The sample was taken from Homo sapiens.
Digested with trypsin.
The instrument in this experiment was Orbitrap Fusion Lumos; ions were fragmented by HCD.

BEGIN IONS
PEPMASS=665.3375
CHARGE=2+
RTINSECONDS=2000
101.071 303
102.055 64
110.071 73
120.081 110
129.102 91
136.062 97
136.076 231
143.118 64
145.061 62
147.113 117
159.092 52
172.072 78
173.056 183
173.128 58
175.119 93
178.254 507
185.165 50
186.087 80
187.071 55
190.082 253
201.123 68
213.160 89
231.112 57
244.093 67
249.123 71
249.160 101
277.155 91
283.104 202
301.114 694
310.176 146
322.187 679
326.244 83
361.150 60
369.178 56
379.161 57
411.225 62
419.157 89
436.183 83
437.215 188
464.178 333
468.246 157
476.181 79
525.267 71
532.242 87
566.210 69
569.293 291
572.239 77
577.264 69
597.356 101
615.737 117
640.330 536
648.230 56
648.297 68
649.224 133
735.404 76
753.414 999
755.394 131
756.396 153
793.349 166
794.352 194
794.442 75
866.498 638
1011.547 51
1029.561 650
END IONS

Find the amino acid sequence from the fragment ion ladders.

The precursor appears at m/z 665.3375 with charge 2+; its neutral mass is 1328.660 Da.

y series, C-terminal end first, starting from the mass of water plus a proton (19.018):
y1 147.113: +128.095 = K
y2 310.176: +163.063 = Y
y3 411.225: +101.049 = T
y4 468.246: +57.021 = G
y5 569.293: +101.047 = T
y6 640.330: +71.037 = A
y7 753.414: +113.084 = L/I
y8 866.498: +113.084 = L/I
y9 1029.561: +163.063 = Y
Gap between the last y ion and the whole peptide (MH+): 300.11 = tentatively H + Y, or N + W, order unknown

b series, reading in from the N-terminus, initial value a proton (1.007):
b2 173.056: +172.049 = tentatively D + G, order unknown
b3 301.114: +128.058 = Q
b4 464.178: +163.064 = Y
b5 577.264: +113.086 = L/I

These singly charged ions give only part of the sequence: <172.049>QYLLATGTYK. Mass does not tell L from I, so L stands for either.

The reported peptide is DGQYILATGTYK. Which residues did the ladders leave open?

Gap 172.049 -> DG (172.048)
Calculated mass 1328.661 Da; observed 1328.660 Da.

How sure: 99%
Annotation: 101.07 imm. Q | 129.10 y1-18 | 136.08 imm. Y | 145.06 a2 | 147.11 y1 | 173.06 b2 | 186.09 internal GQ | 249.16 internal YI-28 | 277.16 internal YI | 283.10 b3-18 | 301.11 b3 | 310.18 y2 | 411.23 y3 | 436.18 a4 | 464.18 b4 | 468.25 y4 | 569.29 y5 | 577.26 b5 | 640.33 y6 | 735.40 y7-18 | 753.41 y7 | 866.50 y8 | 1011.55 y9-18 | 1029.56 y9